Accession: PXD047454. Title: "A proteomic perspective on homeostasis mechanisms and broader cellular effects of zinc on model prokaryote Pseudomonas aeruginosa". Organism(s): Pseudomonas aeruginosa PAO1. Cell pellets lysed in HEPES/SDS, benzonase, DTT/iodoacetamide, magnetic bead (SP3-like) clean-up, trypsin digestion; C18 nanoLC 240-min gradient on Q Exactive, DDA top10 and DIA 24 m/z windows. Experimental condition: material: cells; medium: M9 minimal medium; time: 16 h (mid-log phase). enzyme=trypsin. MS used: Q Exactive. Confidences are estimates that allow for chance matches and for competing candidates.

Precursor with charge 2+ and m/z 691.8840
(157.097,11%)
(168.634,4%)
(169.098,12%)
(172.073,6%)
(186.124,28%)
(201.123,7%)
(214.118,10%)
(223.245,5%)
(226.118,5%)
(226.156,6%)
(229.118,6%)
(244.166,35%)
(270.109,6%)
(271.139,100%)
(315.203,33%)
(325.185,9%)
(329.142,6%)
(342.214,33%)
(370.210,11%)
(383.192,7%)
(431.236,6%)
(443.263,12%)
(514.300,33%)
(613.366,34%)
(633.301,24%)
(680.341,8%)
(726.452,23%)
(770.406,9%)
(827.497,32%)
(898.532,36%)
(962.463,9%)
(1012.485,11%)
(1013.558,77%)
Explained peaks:
244.166: y2 +PK
315.203: y3 +A
443.263: y4 +Q
514.300: y5 +A
613.366: y6 +V
726.452: y7 +I
827.497: y8 +T
898.532: y9 +A
1013.558: y10 +D
157.097: b2 +VG
271.139: b3 +N
370.210: b4 +V
770.406: b8
226.156: y2-H2O
342.214: a4
169.098: int(AP)
172.073: int(GN)
186.124: int(NV-CO)
214.118: int(NV)
Candidate: VGNVDATIVAQAPK (prob. 99%)
Molecular formula: C60H103N17O20; Calculated monoisotopic mass: 1381.7565 Da; Mass error: -2.2 ppm; Bond coverage: 11 of 13; Organism: Pseudomonas aeruginosa; Measured neutral mass: 1381.753 Da; Order taken from the database: V1-G2, P13-K14